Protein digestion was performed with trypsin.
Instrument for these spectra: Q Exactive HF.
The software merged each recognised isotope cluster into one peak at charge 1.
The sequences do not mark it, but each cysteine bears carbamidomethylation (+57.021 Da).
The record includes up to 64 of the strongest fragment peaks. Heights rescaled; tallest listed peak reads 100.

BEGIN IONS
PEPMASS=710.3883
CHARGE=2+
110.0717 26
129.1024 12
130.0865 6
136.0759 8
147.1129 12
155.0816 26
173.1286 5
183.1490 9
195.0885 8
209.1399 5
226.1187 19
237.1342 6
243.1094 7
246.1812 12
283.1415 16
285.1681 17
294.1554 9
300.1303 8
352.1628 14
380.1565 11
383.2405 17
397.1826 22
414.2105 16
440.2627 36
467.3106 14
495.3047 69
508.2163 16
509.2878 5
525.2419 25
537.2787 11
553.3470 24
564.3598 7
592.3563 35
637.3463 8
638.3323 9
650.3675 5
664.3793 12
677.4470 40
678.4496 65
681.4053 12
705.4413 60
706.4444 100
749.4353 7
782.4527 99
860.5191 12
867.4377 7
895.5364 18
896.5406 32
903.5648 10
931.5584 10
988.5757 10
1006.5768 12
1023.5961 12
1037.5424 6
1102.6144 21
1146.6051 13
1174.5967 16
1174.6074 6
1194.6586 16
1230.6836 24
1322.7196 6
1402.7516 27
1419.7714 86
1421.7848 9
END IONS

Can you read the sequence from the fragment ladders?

The neutral mass of the precursor (m/z 710.3883, 2+) is 1418.762 Da.

Here is the y series, read from the C-terminus and starting from water plus a proton (19.018):
y1 147.1129: +128.0951 = K
y2 246.1812: +99.0683 = V
y3 383.2405: +137.0593 = H
y4 440.2627: +57.0222 = G
y5 553.3470: +113.0843 = L/I
y6 681.4053: +128.0583 = Q
y7 782.4527: +101.0474 = T
y8 895.5364: +113.0837 = L/I
y9 1023.5961: +128.0597 = Q
y11 1194.6586: +171.0625 = maybe G + N; order not shown
y? 1322.7196: +128.0610 = maybe Q, or A + G; order not shown
Step from the final y ion to the whole peptide (MH+): 97.05 = P

Start at 1.007 (a proton) and follow the b series from the N-terminus:
b2 155.0816: +154.0743 = maybe G + P; order not shown
b3 226.1187: +71.0371 = A
b4 283.1415: +57.0228 = G
b5 397.1826: +114.0411 = N
b6 525.2419: +128.0593 = Q
b7 638.3323: +113.0904 = L/I
b9 867.4377: +229.1054 = maybe Q + T; order not shown
b11 1037.5424: +170.1047 = maybe A + V, or G + L/I; order not shown
b12 1174.5967: +137.0543 = H
Beyond the last b ion, up to the whole peptide (MH+, less water): 227.16 = maybe K + V; order not shown

From b 155.0816, y 1322.7196 and the neutral mass: 57.02 = G

The spectrum is assigned to PGAGNQITQLGHVK, calculated mass 1418.763 Da. Note that the steps do not separate L from I.

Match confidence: 99%
Fragment ions:
mz,ion
147.1129,y1 +K
246.1812,y2 +V
383.2405,y3 +H
440.2627,y4 +G
553.3470,y5 +L
681.4053,y6 +Q
782.4527,y7 +T
895.5364,y8 +I
1023.5961,y9 +Q
1194.6586,y11 +GN
1322.7196,y13 +GA
155.0816,b2 +PG
226.1187,b3 +A
283.1415,b4 +G
397.1826,b5 +N
525.2419,b6 +Q
638.3323,b7 +I
867.4377,b9 +TQ
1037.5424,b11 +LG
1174.5967,b12 +H
129.1024,y1-H2O
130.0865,y1-NH3
664.3793,y6-NH3
1006.5768,y9-NH3
380.1565,b5-NH3
508.2163,b6-NH3
1146.6051,a12
1419.7714,parent
243.1094,internal AGN
294.1554,internal GHV
300.1303,internal GNQ
110.0717,immonium H